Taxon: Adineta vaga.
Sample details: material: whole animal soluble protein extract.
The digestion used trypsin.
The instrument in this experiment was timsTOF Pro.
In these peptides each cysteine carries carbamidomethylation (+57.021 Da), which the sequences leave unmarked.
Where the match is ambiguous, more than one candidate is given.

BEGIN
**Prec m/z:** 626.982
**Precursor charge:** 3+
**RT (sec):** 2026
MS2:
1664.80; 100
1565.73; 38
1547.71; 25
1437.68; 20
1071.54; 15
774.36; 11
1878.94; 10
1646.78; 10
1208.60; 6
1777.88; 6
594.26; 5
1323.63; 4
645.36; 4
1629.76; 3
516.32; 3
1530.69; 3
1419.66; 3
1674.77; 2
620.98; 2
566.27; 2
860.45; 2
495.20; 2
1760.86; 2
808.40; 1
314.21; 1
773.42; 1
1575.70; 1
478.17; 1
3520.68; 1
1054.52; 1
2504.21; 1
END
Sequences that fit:
- TLVQNDHPNSQEILDR (99%)
PTMs: none | Formula: C78H127N25O29 | Intensity explained: 93% | Cleavages seen: 11 of 15 | Measured neutral mass: 1877.924 Da
Fragment ions:
- b3, 314.21
- int QNDH, 495.20
- y4, 516.32
- precursor-H2O^3, 620.98
- y5, 645.36
- y6, 773.42
- y13-H2O^2, 774.36
- b7, 808.40
- y7, 860.45
- y9-NH3, 1054.52
- y9, 1071.54
- y10, 1208.60
- y11, 1323.63
- y12-H2O, 1419.66
- y12, 1437.68
- y13-H2O, 1547.71
- y13, 1565.73
- y14-H2O, 1646.78
- y14, 1664.80
- y15-NH3, 1760.86
- y15, 1777.88
- precursor, 1878.94